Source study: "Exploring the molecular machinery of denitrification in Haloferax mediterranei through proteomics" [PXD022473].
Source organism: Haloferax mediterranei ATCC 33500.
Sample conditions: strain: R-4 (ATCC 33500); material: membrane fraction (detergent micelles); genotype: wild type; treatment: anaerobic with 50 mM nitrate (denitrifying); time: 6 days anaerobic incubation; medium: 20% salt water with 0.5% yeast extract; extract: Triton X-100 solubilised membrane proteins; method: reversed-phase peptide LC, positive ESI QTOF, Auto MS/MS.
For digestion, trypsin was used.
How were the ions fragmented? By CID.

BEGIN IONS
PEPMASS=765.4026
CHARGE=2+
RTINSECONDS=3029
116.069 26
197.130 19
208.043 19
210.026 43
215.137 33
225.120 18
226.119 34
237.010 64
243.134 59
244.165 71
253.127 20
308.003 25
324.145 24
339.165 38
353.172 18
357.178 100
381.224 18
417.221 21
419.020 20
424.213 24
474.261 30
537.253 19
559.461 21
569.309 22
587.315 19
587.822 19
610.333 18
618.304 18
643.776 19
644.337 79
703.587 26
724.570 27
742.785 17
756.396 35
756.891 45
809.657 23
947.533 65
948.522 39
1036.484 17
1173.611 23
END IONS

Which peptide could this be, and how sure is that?
EINPEPQLDIHPK
How sure: 0.99

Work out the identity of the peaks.
244.165 -> y2 | 381.224 -> y3 | 947.533 -> y8 | 474.261 -> y8^2 | 1173.611 -> y10 | 587.315 -> y10^2 | 644.337 -> y11^2 | 243.134 -> b2 | 357.178 -> b3 | 1036.484 -> b9 | 225.120 -> b2-H2O | 339.165 -> b3-H2O | 215.137 -> a2 | 756.396 -> parent-H2O^2 | 756.891 -> parent-NH3^2 | 226.119 -> int PQ | 587.822 -> y10^2 isotope

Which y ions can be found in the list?
y2, y3, y8, y10 and y11.

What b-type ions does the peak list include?
b2, b3 and b9.

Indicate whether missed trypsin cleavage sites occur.
None were missed.